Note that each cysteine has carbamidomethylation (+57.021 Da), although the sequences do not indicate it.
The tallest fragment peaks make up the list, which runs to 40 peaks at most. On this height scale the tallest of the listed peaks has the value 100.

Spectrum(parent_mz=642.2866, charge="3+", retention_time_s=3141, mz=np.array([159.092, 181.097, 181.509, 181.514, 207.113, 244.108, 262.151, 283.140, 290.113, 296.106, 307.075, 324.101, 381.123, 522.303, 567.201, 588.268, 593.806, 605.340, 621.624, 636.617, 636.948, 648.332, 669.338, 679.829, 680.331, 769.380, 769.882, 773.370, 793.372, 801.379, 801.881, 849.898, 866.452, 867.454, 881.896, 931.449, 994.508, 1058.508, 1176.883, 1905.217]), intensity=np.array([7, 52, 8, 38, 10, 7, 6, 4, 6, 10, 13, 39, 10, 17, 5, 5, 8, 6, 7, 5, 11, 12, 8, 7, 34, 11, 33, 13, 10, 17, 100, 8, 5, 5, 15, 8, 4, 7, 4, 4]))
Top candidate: YCGWGDKQNFM[+15.9949]FISR
Confidence in the match: firm
Also possible: nothing close
Formula: C86H121N23O24S2
Calculated monoisotopic mass: 1923.8396 Da
Matched intensity: 31%
Bonds covered: 8 of 14
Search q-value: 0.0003
Organism: Chlamydomonas reinhardtii
Observed mass: 1923.838 Da
Order taken from the database: Y1-C2, G5-D6, Q8-F10, F12-I13, S14-R15
Matched peaks: y2 (262.151), y4 (522.303), y5 (669.338), y8 (1058.508), y9 2+ (593.806), y11 2+ (679.829), y13 2+ (801.379), b2 (324.101), b3 (381.123), b4 (567.201), y5-CH4SO (605.340), y7-CH4SO (866.452), y8-CH4SO (994.508), y13-CH4SO 2+ (769.380), a2 (296.106), parent-NH3 3+ (636.617), immonium W (159.092), parent-NH3 3+ isotope (636.948)

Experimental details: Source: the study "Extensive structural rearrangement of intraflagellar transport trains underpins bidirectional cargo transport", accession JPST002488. Material from Chlamydomonas reinhardtii was analysed. Sample details: strain: CC-4422 (dhc1b-3, mt+); genotype: dhc1b-3 temperature-sensitive dynein-2 heavy chain mutant; material: cilia; treatment: 34 °C for 10 hours, in situ DSSO cross-linking; medium: Tris-acetate-phosphate (TAP); extract: DSSO cross-linked peptides, size exclusion chromatography fraction; fraction: SEC B12. Proteolysis: trypsin. The experiment used Orbitrap Eclipse as its mass spectrometer.